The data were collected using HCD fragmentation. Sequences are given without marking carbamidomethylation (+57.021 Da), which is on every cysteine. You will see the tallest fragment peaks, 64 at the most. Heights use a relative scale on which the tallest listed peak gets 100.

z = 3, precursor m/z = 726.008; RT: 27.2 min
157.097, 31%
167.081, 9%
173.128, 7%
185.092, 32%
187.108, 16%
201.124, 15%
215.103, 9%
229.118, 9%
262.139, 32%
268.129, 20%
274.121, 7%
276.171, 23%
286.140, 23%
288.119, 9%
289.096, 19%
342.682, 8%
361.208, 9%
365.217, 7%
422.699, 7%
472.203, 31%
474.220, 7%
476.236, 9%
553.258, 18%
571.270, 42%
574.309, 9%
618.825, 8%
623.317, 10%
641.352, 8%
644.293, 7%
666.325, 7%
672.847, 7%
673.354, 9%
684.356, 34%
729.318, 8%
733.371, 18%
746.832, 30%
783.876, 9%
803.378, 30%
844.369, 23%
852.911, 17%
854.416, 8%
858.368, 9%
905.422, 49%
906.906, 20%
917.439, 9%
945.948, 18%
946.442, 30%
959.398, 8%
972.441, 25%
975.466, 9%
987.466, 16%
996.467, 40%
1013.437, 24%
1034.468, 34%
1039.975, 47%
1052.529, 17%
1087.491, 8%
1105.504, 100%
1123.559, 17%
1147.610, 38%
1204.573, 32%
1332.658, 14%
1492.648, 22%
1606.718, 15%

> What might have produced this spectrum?
- PSTGEVICQVAEGDKEDVDK, probability 0.99

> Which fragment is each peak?
262.139 y2; 361.208 y3; 476.236 y4; 733.371 y6; 905.422 y8; 1034.468 y9; 1105.504 y10; 553.258 y10^2+; 1204.573 y11; 1492.648 y13; 746.832 y13^2+; 803.378 y14^2+; 852.911 y15^2+; 917.439 y16^2+; 945.948 y17^2+; 996.467 y18^2+; 1039.975 y19^2+; 185.092 b2; 286.140 b3; 472.203 b5; 571.270 b6; 684.356 b7; 972.441 b9; 1087.491 y10-18; 987.466 y18-18^2+; 167.081 b2-18; 268.129 b3-18; 157.097 a2; 187.108 int(DV-28); 201.124 int(EV-28); 215.103 int(DV); 229.118 int(EV); 274.121 int(IC); 288.119 int(TGE); 289.096 int(CQ); 946.442 y17^2+ isotope